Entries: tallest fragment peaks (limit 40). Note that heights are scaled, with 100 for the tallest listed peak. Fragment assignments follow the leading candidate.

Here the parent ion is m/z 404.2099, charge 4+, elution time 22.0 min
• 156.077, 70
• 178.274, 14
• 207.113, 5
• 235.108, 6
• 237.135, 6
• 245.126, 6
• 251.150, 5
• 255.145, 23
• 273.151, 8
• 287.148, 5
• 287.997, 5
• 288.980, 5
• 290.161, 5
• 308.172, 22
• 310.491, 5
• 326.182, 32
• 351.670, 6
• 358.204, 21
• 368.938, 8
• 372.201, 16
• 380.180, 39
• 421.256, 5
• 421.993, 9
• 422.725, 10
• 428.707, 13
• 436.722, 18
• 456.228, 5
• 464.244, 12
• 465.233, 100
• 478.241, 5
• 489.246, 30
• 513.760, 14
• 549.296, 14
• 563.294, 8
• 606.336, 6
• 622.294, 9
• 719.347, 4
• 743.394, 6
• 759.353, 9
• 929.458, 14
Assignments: 156.077 -> y(1), 255.145 -> y(2), 326.182 -> y(3), 489.246 -> y(4), 245.126 -> y(4)++, 308.172 -> b(3), 421.256 -> b(4), 606.336 -> b(6), 743.394 -> b(7), 372.201 -> b(7)++, 436.722 -> b(8)++, 929.458 -> b(9), 465.233 -> b(9)++, 310.491 -> b(9)+++, 513.760 -> b(10)++, 563.294 -> b(11)++, 237.135 -> y(2)-H2O, 290.161 -> b(3)-H2O, 456.228 -> b(9)-H2O++, 207.113 -> int(YA-CO), 235.108 -> int(YA), 251.150 -> int(HL)
Call: AVHLQGHEGPVYAVH
Posterior probability: 0.99
Molecular formula: C73H108N22O20 | Theoretical neutral mass: 1612.8110 Da | Error: -0.3 ppm | Matched intensity: 68% | Cleavages seen: 11 of 14 | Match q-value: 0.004 | Measured neutral mass: 1612.810 Da | Peptide ends: one end was not made by the enzyme | Order not fixed by the main ion series: A1-H3, Q5-G6

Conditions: Enzymatic digestion was performed using trypsin. Run on Orbitrap Fusion Lumos.